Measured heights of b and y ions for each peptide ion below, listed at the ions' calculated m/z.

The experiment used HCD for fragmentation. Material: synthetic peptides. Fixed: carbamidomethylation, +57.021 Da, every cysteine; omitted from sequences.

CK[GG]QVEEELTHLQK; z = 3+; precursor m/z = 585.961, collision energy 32
147.113 440 y1
263.161 100 y4 2+
266.121 60 b3 2+
275.171 250 y2
313.685 170 y5 2+
370.227 170 y6 2+
380.176 70 b5 2+
388.255 390 y3
403.176 240 b2
434.748 100 y7 2+
444.698 80 b6 2+
499.269 90 y8 2+
509.219 90 b7 2+
525.314 519 y4
531.234 500 b3
563.791 90 y9 2+
626.362 999 y5
630.303 390 b4
677.354 170 y11 2+
684.814 80 b10 2+
739.446 589 y6
741.356 120 b11 2+
759.345 330 b5
798.423 50 y12 2+
805.386 60 b12 2+
868.489 450 y7
888.388 220 b6
997.531 480 y8
1017.431 250 b7
1126.574 220 y9
1231.562 60 b9

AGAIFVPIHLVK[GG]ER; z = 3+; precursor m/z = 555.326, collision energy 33
129.066 100 b2
175.119 30 y1
200.103 220 b3
304.162 20 y2
313.187 40 b4
448.259 430 y6 2+
504.801 50 y7 2+
546.299 70 y3
553.327 999 y8 2+
602.862 260 y9 2+
645.368 170 y4
676.396 200 y10 2+
732.938 60 y11 2+
758.452 180 y5
768.456 10 y12 2+
796.967 20 y13 2+
895.511 160 y6
1008.595 40 y7
1105.648 240 y8

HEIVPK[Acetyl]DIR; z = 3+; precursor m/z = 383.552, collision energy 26
175.119 130 y1
267.109 450 b2
288.203 769 y2
335.698 729 y5 2+
380.193 999 b3
403.230 350 y3
479.261 559 b4
573.336 340 y4
670.388 969 y5

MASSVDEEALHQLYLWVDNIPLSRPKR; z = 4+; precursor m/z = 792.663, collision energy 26
175.119 102 y1
203.085 474 b2
290.117 119 b3
377.149 34 b4
427.272 17 y7 2+
476.217 34 b5
540.835 135 y9 2+
598.349 68 y10 2+
647.883 119 y11 2+
649.788 34 b12 2+
706.330 34 b13 2+
712.401 51 y17 3+
740.923 237 y12 2+
750.095 34 y18 3+
773.774 51 y19 3+
787.861 17 b14 2+
797.465 135 y13 2+
816.789 51 y20 3+
859.803 102 y21 3+
878.996 152 y14 2+
898.145 474 y22 3+
931.168 220 y23 3+
935.539 85 y15 2+
960.179 254 y24 3+
989.189 999 y25 3+
999.568 119 y16 2+
1012.868 356 y26 3+
1068.097 119 y17 2+
1124.639 51 y18 2+
1160.158 34 y19 2+
1224.679 17 y20 2+
1346.714 34 y22 2+

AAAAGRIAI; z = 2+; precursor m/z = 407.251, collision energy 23
132.102 80 y1
143.081 599 b2
203.139 40 y2
214.119 250 b3
285.156 60 b4
300.695 30 y6 2+
306.185 30 b7 2+
336.214 250 y7 2+
341.703 30 b8 2+
371.732 60 y8 2+
472.324 10 y4
498.278 20 b6
529.346 500 y5
600.383 569 y6
611.362 70 b7
671.420 999 y7
682.399 100 b8
742.457 70 y8

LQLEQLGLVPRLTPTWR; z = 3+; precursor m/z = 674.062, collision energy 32
175.119 71 y1
242.150 341 b2
355.234 47 b3
484.277 35 b4
513.796 59 y8 2+
563.330 59 y9 2+
648.383 247 y11 2+
704.925 153 y12 2+
768.954 247 y13 2+
833.475 435 y14 2+
890.017 999 y15 2+
954.047 24 y16 2+